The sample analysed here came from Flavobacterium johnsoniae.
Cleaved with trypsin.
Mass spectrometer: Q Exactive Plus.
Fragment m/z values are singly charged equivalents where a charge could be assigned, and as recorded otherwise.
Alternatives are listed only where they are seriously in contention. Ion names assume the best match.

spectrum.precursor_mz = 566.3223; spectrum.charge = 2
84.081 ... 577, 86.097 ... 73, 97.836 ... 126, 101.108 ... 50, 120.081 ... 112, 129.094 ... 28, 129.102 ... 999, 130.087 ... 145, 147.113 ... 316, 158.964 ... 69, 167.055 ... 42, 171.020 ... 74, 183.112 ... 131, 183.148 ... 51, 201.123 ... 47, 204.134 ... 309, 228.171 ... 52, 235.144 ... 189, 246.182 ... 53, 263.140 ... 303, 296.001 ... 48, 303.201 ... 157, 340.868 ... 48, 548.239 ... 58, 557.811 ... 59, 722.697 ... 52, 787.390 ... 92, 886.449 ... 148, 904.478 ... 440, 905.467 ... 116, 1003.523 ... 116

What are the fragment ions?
{"y1 +K": 147.113, "y2 +V": 246.182, "y8": 904.478, "y9 +V": 1003.523, "b2 +KV": 228.171, "b7": 787.390, "b8 +V": 886.449, "y1-18": 129.102, "y1-17": 130.087, "a1": 101.108, "parent-17^2+": 557.811, "Imm-K-17": 84.081}

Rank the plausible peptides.
1. KVSQENTVVK [firm, 99%]

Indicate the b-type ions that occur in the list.
b2, b7 and b8.

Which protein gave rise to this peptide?
Lipoprotein (SAMN05444388_105190, A0A1M5P0G1), residues 20 to 29.

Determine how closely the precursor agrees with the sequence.
A theoretical m/z of 566.3220 puts the error at +0.5 ppm.